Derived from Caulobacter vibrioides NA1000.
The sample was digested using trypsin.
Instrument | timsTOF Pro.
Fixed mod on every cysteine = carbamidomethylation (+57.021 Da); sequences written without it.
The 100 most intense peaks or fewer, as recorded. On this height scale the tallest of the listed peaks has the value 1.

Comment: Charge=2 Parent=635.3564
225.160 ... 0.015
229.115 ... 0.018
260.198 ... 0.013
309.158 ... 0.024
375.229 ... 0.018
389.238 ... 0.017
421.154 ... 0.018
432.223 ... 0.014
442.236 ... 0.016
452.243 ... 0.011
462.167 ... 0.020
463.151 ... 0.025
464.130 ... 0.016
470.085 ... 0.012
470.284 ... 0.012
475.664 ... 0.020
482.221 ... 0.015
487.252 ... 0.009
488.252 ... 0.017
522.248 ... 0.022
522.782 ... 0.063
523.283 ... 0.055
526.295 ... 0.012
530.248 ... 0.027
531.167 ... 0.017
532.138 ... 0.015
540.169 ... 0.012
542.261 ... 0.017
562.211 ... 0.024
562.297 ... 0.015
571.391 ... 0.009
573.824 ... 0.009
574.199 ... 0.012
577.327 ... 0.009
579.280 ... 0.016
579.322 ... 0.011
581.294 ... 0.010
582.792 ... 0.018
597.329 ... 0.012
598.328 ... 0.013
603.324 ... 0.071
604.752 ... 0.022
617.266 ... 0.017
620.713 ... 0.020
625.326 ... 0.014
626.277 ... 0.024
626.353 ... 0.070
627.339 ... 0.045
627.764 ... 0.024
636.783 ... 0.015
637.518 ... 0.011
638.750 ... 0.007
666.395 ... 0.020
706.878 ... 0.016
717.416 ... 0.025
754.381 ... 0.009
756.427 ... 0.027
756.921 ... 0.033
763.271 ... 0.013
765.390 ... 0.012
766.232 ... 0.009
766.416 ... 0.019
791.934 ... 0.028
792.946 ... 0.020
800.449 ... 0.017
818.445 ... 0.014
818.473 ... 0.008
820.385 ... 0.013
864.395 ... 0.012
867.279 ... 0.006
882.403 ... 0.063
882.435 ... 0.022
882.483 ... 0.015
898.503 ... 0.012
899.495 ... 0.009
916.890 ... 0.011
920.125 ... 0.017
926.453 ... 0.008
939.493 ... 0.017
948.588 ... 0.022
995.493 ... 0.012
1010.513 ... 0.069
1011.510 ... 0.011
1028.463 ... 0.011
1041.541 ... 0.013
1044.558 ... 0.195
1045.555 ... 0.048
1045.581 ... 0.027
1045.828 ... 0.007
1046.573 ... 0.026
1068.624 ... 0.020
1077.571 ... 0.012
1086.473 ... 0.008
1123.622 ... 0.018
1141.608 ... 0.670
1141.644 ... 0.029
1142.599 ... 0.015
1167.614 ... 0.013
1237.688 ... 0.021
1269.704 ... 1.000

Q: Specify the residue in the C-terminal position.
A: Lysine [K].

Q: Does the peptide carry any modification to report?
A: No modification to report.

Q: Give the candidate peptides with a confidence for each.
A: KPPETLSGAELK
Estimated probability: 99%

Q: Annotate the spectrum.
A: {"260.198": "y2", "389.238": "y3", "452.243": "b4", "522.782": "y10++", "523.283": "y10++ 13C", "562.297": "b11++", "626.353": "prec-H2O++", "666.395": "b6", "717.416": "y7", "800.449": "y8-H2O", "818.473": "y8", "1010.513": "b10", "1011.510": "b10 13C", "1044.558": "y10", "1045.555": "y10 13C", "1141.608": "y11", "1269.704": "prec"}

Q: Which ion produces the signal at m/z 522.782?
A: The peak at m/z 522.782 belongs to y10++, i.e. the last 10 residues (PETLSGAELK), charge 2+.

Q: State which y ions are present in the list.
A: y2, y3, y7, y8, y10 and y11.

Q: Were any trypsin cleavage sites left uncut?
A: None.